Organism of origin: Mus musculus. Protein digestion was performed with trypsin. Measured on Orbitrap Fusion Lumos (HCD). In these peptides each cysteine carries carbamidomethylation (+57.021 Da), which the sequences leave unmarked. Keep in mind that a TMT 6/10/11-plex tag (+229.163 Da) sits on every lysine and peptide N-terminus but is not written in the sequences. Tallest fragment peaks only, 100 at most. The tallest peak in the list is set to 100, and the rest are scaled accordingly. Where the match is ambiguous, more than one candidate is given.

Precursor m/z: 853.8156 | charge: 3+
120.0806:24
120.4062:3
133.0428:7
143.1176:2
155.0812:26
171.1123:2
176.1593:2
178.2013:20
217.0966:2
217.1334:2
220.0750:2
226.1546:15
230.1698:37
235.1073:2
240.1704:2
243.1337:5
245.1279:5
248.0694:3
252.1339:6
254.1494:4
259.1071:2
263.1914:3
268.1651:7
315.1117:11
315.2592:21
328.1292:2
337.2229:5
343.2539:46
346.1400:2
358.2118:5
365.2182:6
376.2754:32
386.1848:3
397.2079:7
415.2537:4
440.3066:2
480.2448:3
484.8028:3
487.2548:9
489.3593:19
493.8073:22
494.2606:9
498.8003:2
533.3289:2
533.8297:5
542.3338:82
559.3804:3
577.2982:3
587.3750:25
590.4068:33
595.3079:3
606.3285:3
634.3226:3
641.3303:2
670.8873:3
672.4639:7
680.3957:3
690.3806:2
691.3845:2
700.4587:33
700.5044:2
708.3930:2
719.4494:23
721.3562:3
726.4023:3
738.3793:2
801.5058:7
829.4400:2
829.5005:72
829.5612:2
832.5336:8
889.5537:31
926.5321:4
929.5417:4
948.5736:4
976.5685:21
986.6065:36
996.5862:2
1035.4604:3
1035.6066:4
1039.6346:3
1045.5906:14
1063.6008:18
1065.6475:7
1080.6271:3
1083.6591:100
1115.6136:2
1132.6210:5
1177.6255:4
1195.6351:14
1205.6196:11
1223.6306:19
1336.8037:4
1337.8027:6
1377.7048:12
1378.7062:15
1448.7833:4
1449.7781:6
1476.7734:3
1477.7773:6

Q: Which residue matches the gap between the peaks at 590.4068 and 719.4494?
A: The spacing of 129.0426 matches glutamate (E), whose residue mass is 129.0426.

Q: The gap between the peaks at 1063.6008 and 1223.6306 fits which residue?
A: The peaks are 160.0298 apart, matching cysteine (C) with carbamidomethylation with residue mass 160.0306.

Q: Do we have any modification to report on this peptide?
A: Nope.

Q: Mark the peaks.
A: 376.2754 y1 +K, 489.3593 y2 +L, 590.4068 y3 +T, 719.4494 y4 +E, 832.5336 y5 +L, 889.5537 y6 +G, 986.6065 y7 +P, 493.8073 y7^2, 1083.6591 y8 +P, 542.3338 y8^2, 1336.8037 y11 +PGV, 343.2539 b1 +I, 440.3066 b2 +P, 587.3750 b3 +F, 700.4587 b4 +L, 829.5005 b5 +E, 976.5685 b6 +F, 1063.6008 b7 +S, 1223.6306 b8 +C, 1377.7048 b10 +PG, 1476.7734 b11 +V, 484.8028 y7-H2O^2, 1065.6475 y8-H2O, 533.3289 y8-H2O^2, 1045.5906 b7-H2O, 1205.6196 b8-H2O, 315.2592 a1, 559.3804 a3, 672.4639 a4, 801.5058 a5, 948.5736 a6, 1035.6066 a7, 1195.6351 a8, 1448.7833 a11, 143.1176 int(GL-CO), 155.0812 int(PG), 171.1123 int(GL), 217.0966 int(FS-H2O), 217.1334 int(PF-CO), 220.0750 int(SC-CO), 235.1073 int(FS), 243.1337 int(LE), 245.1279 int(PF), 248.0694 int(SC), 252.1339 int(PPG), 254.1494 int(PGV), 268.1651 int(PGL), 315.1117 int(CPG), 358.2118 int(PFL), 365.2182 int(PPGL), 397.2079 int(PGLE), 487.2548 int(PFLE), 494.2606 int(PPGLE), 595.3079 int(PPGLET), 634.3226 int(PFLEF), 721.3562 int(PFLEFS), 120.0806 F immonium, 133.0428 C(cam) immonium, 230.1698 whole tag, 1337.8027 y11+i, 1378.7062 b10+i, 1449.7781 a11+i

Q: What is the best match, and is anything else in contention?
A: IPFLEFSCPGVPPGLETLK (prob. 99%)